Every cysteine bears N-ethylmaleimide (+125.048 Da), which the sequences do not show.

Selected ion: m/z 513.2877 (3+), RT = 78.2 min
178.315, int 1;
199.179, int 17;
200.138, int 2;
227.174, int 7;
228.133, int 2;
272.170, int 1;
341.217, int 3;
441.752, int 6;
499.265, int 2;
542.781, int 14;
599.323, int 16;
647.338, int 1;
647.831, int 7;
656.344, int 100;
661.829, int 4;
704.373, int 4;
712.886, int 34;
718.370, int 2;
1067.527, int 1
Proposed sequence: ILNLSDCLLRPR
Probability: 0.99
Modified residues: only the fixed ones | Formula: C67H116N20O19S | Calculated monoisotopic mass: 1536.8446 Da | Precursor mass error: -2.2 ppm | Explained intensity: 97% | Backbone bonds with an ion: 7 of 11 | Neutral mass: 1536.841 Da | Order not shown by the fragments: C7-R10, P11-R12
Peak identities: a2 (199.179), int(LN-CO) (200.138), b2 (227.174), int(LN) (228.133), y2 (272.170), b3 (341.217), y6++ (441.752), y7++ (499.265), y8++ (542.781), y9++ (599.323), y10-H2O++ (647.338), y10-NH3++ (647.831), y10++ (656.344), y11-NH3++ (704.373), y11++ (712.886), y8-NH3 (1067.527)

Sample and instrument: Organisms in this study: Yarrowia lipolytica and Rhodotorula toruloides. The sample: strain: IFO0880; material: cells; method: label-free data-dependent acquisition, Orbitrap Fusion Lumos. The sample was digested using trypsin. Precursor fragmentation: HCD.